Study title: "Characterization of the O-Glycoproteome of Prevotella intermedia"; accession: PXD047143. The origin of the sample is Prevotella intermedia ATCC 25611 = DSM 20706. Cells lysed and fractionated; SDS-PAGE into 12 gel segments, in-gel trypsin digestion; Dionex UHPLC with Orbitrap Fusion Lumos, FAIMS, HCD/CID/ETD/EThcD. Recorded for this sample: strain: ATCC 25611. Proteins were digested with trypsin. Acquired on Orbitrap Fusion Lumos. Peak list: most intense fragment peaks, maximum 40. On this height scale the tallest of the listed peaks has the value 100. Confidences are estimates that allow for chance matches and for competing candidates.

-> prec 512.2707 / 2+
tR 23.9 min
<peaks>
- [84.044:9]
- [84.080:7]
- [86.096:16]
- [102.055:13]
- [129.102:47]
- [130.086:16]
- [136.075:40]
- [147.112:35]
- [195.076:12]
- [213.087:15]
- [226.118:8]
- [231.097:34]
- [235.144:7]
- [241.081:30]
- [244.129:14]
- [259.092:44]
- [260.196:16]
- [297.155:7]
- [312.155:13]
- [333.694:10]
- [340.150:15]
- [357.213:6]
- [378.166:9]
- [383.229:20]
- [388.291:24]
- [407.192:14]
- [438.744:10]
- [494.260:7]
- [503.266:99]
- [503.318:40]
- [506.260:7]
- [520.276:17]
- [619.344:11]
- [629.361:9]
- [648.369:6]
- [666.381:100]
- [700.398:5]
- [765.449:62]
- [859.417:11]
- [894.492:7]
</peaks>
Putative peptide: EEVYDKIK
Probability: 0.99
Next best: -
Calculated monoisotopic mass: 1022.5284 Da
Error: -1.5 ppm
Intensity explained: 89%
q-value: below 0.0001
Source protein: Polyribonucleotide nucleotidyltransferase (pnp, A0A2G9IGZ6)
Protein positions: 270-277
Taxon: Prevotella intermedia
Precursor neutral mass: 1022.527 Da
Order taken from the database: none
Explained peaks:
* 84.04 = imm E-H2O
* 84.08 = imm K-NH3
* 86.10 = imm L/I
* 102.06 = a1
* 129.10 = y1-H2O
* 130.09 = y1-NH3
* 136.08 = imm Y
* 147.11 = y1
* 231.10 = a2
* 241.08 = b2-H2O
* 244.13 = internal DK
* 259.09 = b2
* 260.20 = y2
* 333.69 = y5²⁺
* 340.15 = b3-H2O
* 357.21 = internal DKI
* 378.17 = internal VYD
* 383.23 = y6²⁺
* 388.29 = y3
* 407.19 = internal YDK
* 438.74 = y7-H2O²⁺
* 503.27 = precursor-H2O²⁺
* 503.32 = y4
* 506.26 = internal VYDK
* 520.28 = internal YDKI
* 648.37 = y5-H2O
* 666.38 = y5
* 765.45 = y6
* 859.42 = b7-H2O
* 894.49 = y7